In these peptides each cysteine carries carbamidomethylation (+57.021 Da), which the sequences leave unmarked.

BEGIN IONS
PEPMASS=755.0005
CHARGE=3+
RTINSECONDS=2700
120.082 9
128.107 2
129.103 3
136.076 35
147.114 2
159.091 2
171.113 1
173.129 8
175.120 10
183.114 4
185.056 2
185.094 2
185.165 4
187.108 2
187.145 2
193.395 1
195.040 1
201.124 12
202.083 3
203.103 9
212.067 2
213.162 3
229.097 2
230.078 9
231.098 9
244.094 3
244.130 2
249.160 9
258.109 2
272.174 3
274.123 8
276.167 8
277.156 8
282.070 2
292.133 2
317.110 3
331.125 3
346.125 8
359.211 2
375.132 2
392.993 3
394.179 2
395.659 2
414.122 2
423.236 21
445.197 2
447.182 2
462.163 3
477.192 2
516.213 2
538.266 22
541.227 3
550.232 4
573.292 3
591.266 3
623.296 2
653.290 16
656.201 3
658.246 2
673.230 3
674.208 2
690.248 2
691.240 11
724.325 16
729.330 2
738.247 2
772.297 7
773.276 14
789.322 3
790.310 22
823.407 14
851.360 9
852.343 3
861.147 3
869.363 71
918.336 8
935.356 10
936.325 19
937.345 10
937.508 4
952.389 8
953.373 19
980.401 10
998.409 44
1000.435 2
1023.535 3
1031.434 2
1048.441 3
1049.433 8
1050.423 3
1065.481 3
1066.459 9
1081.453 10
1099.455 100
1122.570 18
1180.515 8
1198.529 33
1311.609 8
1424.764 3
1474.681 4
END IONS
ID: NNSDQMVYIVTEDTDDFTR
Confidence in the match: 99%
PTMs: none; Chemical formula: C94H143N25O38S; Calculated mass: 2261.9747 Da; Intensity explained: 69%; Bonds covered: 13 of 18; Protein: Phospholipid scramblase 4 (PLSCR4, Q9NRQ2); Position in protein: 147-165; Organism: Homo sapiens; Measured neutral mass: 2261.980 Da; Residues whose order the peaks leave open: S3-M6, D13-T14
Ion assignments: y(1) = 175.120, y(2) = 276.167, y(3) = 423.236, y(4) = 538.266, y(5) = 653.290, y(7) = 869.363, y(8) = 998.409, y(9) = 1099.455, y(9)^2+ = 550.232, y(10) = 1198.529, y(11) = 1311.609, y(12) = 1474.681, b(2) = 229.097, b(6) = 690.248, b(7) = 789.322, b(8) = 952.389, b(9) = 1065.481, y(7)-H2O = 851.360, y(7)-NH3 = 852.343, y(8)-H2O = 980.401, y(9)-H2O = 1081.453, y(9)-H2O^2+ = 541.227, y(10)-H2O = 1180.515, y(12)-NH3^2+ = 729.330, y(18)-NH3^2+ = 1066.459, b(2)-NH3 = 212.067, b(4)-NH3 = 414.122, b(6)-NH3 = 673.230, b(7)-NH3 = 772.297, b(8)-NH3 = 935.356, b(9)-NH3 = 1048.441, internal-VT-CO = 173.129, internal-VT-H2O = 183.114, internal-IV-CO = 185.165, internal-VT = 201.124, internal-NS = 202.083, internal-TE-CO = 203.103, internal-IV = 213.162, internal-TE = 231.098, internal-DQ = 244.094, internal-YI-CO = 249.160, internal-YI = 277.156, internal-NSD = 317.110, internal-SDQ = 331.125, internal-TED = 346.125, internal-DQM = 375.132, internal-MVY = 394.179, internal-VTED = 445.197, internal-SDQM = 462.163, Imm-F = 120.082, Imm-Y = 136.076

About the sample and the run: The sample under study is from Homo sapiens. enzyme=trypsin. Fragmentation technique: HCD.